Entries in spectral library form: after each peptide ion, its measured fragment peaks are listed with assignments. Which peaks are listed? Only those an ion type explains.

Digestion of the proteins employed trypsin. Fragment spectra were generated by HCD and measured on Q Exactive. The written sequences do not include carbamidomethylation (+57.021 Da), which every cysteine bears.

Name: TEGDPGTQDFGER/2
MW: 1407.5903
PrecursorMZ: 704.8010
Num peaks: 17
155.082 64 internal-PG
175.119 125 y_1
203.103 426 a_2
231.097 477 b_2
288.119 96 b_3
361.183 66 y_3
403.147 195 b_4
494.729 142 y_9-H2O++
503.734 687 y_9++
508.253 147 y_4
623.276 95 y_5
751.340 94 y_6
852.384 92 y_7
909.407 172 y_8
989.432 53 y_9-NH3
1006.460 999 y_9
1178.509 224 y_11
Est. probability: 0.99

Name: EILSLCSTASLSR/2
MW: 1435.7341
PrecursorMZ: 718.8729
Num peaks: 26
133.044 54 C(cam) immonium
173.129 189 internal-LS-CO
175.119 251 y_1
183.113 92 internal-LS-H2O
199.181 57 internal-IL-CO
201.125 160 internal-LS
215.139 731 a_2
225.125 113 b_2-H2O
227.177 114 internal-IL
243.134 540 b_2
262.153 36 y_2
274.124 51 internal-LC
338.210 33 b_3-H2O
356.221 125 b_3
375.236 42 y_3
425.243 201 b_4-H2O
441.218 53 y_8++
443.254 57 b_4
462.271 112 y_4
533.310 131 y_5
634.359 161 y_6
721.384 460 y_7
881.414 999 y_8
994.492 385 y_9
1081.535 915 y_10
1194.621 322 y_11
Est. probability: 0.99

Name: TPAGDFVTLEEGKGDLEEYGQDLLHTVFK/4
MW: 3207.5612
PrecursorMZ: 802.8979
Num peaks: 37
102.056 140 E immonium
110.072 84 H immonium
120.081 999 F immonium
129.103 202 y_1-H2O
130.087 90 y_1-NH3
136.076 577 Y immonium
141.102 70 internal-PA-CO
147.113 161 y_1
169.097 71 internal-PA
171.113 238 a_2
199.108 233 b_2
244.094 75 internal-QD
270.145 116 b_3
294.182 161 y_2
341.147 90 internal-PAGD
442.190 69 b_5
494.302 113 y_4
579.323 91 y_10++
631.360 220 y_5
660.853 85 y_11++
661.356 93 y_11++ isotope
688.330 124 b_7
744.445 148 y_6
771.369 74 b_8-H2O
777.640 235 y_28++++
777.889 327 y_28++++ isotope
778.136 302 y_28++++ 2nd isotope
798.650 76 precursor-NH3++++
857.535 96 y_7
932.457 81 y_16++
944.945 76 b_18++
945.448 100 b_18++ isotope
972.569 159 y_8
1025.024 92 y_18++
1157.633 172 y_10
1261.129 113 y_22++
1320.682 71 y_11
Est. probability: 0.99

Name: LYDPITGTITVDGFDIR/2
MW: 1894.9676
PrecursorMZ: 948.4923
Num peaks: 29
120.081 164 F immonium
136.076 377 Y immonium
175.119 242 y_1
183.150 602 internal-PI-CO
197.129 164 internal-IT-H2O
211.144 366 internal-PI
213.087 168 internal-DP
215.139 136 internal-IT
249.160 323 a_2
277.155 135 b_2
288.204 944 y_2
294.181 163 internal-PIT-H2O
312.193 244 internal-PIT
326.172 216 internal-DPI
392.183 309 b_3
427.221 204 internal-DPIT
470.265 136 internal-PITGT
489.237 144 b_4
607.320 588 y_5
703.368 159 b_6
722.347 296 y_6
752.905 225 y_14++
821.420 202 y_7
922.465 731 y_8
1035.549 353 y_9
1136.599 262 y_10
1193.615 939 y_11
1294.667 999 y_12
1504.809 314 y_14
Est. probability: 0.99